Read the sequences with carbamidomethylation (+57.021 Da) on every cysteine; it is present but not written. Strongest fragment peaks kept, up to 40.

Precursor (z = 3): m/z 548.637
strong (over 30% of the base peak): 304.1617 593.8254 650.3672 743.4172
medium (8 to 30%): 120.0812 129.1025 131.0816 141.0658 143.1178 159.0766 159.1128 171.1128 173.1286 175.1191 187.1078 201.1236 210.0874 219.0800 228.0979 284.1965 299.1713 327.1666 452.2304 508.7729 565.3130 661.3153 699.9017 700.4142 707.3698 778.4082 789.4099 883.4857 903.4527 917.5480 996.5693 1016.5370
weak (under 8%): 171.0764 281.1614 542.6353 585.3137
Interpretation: GTSVLGLLNKLEDER
ID confidence: confident, 99%
Modifications: none; Elemental formula: C70H122N20O25; Theoretical neutral mass: 1642.8890 Da; Intensity explained: 80%; Cleavages seen: 11 of 14
Annotation: y1+ 175.1191, y2+ 304.1617, y5+ 661.3153, y6+ 789.4099, y7+ 903.4527, y7++ 452.2304, y8+ 1016.5370, y8++ 508.7729, y9++ 565.3130, y10++ 593.8254, y11++ 650.3672, y12++ 699.9017, y13++ 743.4172, b2+ 159.0766, y10-NH3++ 585.3137, b2-H2O+ 141.0658, b3-H2O+ 228.0979, b4-H2O+ 327.1666, a2+ 131.0816, precursor-H2O+++ 542.6353, int(LG-CO) 143.1178, int(SV-CO) 159.1128, int(LG) 171.1128, int(SV) 187.1078, int(LGL) 284.1965

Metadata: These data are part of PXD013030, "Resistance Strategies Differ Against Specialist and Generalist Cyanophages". Sample details: organism: Synechococcus; treatment: cyanophage infection. Proteins were subjected to digestion with trypsin. Instrument = Q Exactive; fragmentation = HCD.